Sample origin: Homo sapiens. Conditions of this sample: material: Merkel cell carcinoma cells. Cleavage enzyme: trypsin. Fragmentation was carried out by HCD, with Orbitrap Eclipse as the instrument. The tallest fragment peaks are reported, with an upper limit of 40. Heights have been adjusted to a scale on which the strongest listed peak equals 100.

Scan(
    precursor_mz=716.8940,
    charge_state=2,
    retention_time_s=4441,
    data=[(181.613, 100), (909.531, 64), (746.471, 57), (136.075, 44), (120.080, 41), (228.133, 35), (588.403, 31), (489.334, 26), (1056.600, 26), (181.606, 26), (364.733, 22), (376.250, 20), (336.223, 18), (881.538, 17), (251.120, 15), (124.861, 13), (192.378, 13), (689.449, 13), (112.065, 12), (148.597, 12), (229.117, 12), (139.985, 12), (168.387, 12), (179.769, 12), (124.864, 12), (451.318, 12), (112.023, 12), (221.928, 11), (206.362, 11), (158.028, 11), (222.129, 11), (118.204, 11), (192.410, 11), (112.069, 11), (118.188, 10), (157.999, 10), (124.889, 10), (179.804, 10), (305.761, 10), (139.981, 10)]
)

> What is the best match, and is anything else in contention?
(+304.21)-ALVTGYFMQV
ID confidence: 99%

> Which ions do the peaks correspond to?
- 120.080: imm F
- 136.075: imm Y
- 228.133: y2-H2O
- 229.117: y2-NH3
- 376.250: b1
- 489.334: b2
- 588.403: b3
- 689.449: b4
- 746.471: b5
- 881.538: a6
- 909.531: b6
- 1056.600: b7

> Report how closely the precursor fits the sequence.
The m/z should be 716.8951 in theory, so the error is -1.5 ppm.

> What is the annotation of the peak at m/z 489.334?
m/z 489.334 is due to b2, that is, the first 2 residues (AL), charge 1+.

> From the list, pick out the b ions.
b1, b2, b3, b4, b5, b6 and b7.

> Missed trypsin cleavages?
Missed cleavages: none.